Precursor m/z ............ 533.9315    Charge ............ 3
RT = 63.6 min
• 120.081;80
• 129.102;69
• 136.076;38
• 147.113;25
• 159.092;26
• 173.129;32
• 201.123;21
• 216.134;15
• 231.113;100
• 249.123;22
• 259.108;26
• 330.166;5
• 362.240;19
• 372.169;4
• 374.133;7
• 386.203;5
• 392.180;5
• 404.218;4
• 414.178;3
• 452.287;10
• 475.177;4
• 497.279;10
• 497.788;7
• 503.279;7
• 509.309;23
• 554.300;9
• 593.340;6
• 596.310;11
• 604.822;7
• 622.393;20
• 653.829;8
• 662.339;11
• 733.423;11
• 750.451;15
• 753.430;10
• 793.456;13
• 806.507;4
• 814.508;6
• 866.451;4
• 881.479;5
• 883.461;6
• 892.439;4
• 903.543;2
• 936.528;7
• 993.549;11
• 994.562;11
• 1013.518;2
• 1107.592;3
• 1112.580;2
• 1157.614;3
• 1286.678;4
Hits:
1. EFDTNGWQLFSKK, 0.99
Formula: C74H106N18O22; Theoretical neutral mass: 1598.7729 Da; Cleavages seen: 10 of 12; Protein match: Sentrin-specific protease 1 (Senp1, P59110); Residues: 574-586; Observed mass: 1598.773 Da; Order not shown by the fragments: E1-F2, S11-K12
Fragment matches: 120.081 [immonium F], 129.102 [y1-H2O], 147.113 [y1], 159.092 [immonium W], 216.134 [internal-SK], 249.123 [a2], 259.108 [b2-H2O], 362.240 [y3], 372.169 [internal-GWQ], 374.133 [b3-H2O], 475.177 [b4-H2O], 497.279 [y8^2], 509.309 [y4], 554.300 [y9^2], 596.310 [y10-NH3^2], 604.822 [y10^2], 622.393 [y5], 653.829 [y11-NH3^2], 662.339 [y11^2], 733.423 [y6-NH3], 750.451 [y6], 936.528 [y7], 993.549 [y8], 1107.592 [y9]

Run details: Origin (species): Mus musculus. Sample conditions: material: nuclear extract; extract: GFP-trap immunoprecipitate. Protease: trypsin. How were the spectra acquired? On Q Exactive HF-X, using HCD.